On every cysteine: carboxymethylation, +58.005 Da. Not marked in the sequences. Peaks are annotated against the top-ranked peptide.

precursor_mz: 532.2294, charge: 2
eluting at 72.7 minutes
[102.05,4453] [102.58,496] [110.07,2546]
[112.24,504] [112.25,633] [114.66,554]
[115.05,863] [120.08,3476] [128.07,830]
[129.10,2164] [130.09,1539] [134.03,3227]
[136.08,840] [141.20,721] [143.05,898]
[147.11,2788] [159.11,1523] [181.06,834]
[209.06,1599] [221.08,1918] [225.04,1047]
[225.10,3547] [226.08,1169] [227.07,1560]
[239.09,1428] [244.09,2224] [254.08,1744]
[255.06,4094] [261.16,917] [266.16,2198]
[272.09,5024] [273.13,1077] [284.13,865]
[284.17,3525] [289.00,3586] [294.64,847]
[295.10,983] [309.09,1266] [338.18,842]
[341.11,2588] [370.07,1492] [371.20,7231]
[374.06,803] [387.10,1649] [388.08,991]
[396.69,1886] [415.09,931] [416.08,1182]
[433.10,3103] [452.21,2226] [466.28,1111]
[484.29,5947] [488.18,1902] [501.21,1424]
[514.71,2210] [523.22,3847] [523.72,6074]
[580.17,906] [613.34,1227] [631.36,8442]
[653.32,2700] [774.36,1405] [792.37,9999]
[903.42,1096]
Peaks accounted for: 147.11 y1 +K, 284.17 y2 +H, 371.20 y3 +S, 484.29 y4 +L, 631.36 y5 +F, 792.37 y6 +C, 396.69 y6²⁺, 143.05 b1 +(+27.99)-N, 272.09 b2 +E, 433.10 b3 +C, 580.17 b4 +F, 129.10 y1-H2O, 130.09 y1-NH3, 266.16 y2-H2O, 466.28 y4-H2O, 613.34 y5-H2O, 774.36 y6-H2O, 452.21 y7-H2O²⁺, 254.08 b2-H2O, 255.06 b2-NH3, 415.09 b3-H2O, 416.08 b3-NH3, 115.05 a1, 244.09 a2, 523.22 p-H2O²⁺, 225.10 internal-SH, 309.09 internal-CF, 338.18 internal-LSH, 102.05 imm(E), 110.07 imm(H), 120.08 imm(F)
Leading candidate: (+27.99)-NECFLSHK 80%

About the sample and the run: The sample comes from Mus musculus. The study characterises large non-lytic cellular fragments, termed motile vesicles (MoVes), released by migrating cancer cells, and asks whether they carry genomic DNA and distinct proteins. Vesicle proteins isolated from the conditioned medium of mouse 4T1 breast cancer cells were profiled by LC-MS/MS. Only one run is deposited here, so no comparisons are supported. Digestion of the proteins employed trypsin. The instrument used was Orbitrap Fusion.